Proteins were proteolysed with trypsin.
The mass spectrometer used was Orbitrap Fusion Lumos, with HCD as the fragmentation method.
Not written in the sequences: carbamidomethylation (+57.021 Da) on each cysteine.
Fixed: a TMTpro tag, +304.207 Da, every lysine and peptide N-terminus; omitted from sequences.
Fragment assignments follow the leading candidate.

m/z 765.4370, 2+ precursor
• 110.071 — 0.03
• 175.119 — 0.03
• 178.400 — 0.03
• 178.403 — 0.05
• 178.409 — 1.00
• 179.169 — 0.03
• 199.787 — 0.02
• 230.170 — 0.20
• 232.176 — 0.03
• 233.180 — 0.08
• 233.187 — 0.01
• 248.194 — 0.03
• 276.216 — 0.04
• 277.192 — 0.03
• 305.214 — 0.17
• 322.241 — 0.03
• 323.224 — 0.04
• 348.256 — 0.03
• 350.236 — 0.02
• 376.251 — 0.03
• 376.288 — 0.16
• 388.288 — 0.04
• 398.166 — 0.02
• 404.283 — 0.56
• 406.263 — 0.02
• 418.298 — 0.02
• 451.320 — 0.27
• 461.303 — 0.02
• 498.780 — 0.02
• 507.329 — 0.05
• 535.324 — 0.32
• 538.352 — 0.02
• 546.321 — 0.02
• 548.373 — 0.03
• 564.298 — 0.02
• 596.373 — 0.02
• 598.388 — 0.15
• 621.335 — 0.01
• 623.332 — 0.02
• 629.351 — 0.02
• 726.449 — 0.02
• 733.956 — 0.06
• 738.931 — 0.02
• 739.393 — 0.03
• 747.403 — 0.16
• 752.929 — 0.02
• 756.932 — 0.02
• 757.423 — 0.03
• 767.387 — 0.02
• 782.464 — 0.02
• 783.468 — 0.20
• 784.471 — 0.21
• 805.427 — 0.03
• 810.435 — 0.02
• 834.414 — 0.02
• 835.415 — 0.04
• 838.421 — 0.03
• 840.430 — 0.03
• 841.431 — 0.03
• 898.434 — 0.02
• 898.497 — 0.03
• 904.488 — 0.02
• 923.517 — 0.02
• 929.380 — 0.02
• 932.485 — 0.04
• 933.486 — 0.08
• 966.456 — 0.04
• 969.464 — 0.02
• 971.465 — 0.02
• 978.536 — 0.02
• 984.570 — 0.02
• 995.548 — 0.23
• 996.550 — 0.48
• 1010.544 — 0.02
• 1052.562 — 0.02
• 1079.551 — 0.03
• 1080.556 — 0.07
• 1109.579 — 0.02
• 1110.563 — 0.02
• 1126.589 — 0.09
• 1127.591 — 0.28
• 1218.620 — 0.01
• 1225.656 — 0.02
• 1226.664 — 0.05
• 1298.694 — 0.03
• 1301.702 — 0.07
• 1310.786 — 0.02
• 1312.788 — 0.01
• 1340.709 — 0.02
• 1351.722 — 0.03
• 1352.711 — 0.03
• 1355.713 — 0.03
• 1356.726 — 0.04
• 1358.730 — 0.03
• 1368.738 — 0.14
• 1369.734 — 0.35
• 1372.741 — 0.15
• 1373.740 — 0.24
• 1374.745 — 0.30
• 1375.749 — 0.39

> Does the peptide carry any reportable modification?
None to report.

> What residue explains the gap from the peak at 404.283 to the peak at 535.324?
The spacing comes out at 131.041. That corresponds to methionine (M), residue mass 131.040.

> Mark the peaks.
305.214  whole tag
376.288  a1
398.166  int. PDGQ
404.283  b1
451.320  y1
507.329  a2
535.324  b2
598.388  y2
726.449  y3
747.403  b4
783.468  y4
898.497  y5
904.488  a6
932.485  b6
995.548  y6
1079.551  b7
1126.589  y7

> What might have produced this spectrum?
VMPDGQFK 99%